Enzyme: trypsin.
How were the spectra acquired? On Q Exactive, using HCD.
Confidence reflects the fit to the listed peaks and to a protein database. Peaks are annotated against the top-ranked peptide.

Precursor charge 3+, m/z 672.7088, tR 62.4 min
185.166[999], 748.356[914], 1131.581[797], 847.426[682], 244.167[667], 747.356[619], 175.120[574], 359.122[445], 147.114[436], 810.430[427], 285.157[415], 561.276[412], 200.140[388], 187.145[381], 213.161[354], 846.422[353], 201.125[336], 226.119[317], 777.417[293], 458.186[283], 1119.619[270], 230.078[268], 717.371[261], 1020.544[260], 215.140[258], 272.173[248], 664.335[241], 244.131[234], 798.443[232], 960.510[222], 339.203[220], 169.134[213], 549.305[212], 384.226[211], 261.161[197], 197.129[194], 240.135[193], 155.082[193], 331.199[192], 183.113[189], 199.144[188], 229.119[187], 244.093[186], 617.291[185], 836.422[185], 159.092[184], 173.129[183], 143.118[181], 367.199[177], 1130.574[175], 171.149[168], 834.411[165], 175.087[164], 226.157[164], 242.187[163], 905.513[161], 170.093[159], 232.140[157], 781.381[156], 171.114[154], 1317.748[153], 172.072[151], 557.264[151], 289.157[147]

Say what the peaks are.
y1 147.114
y2 244.167
y3 331.199
y5 549.305
y6 664.335
y7 777.417
y8 905.513
y9 1020.544
y10 1119.619
y12 1317.748
b2 242.187
b7 798.443
y2-H2O 226.157
y4-H2O 384.226
b3-H2O 339.203

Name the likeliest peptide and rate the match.
1) IKDNEVVVVDKLDFASPK, probability 99%
Probably co-isolated: VIGNLVWSNQGR [z=2] - y1 175.120, b2 213.161, y2 232.140, y5 561.276, y6 747.356, y7 846.422, y10 1130.574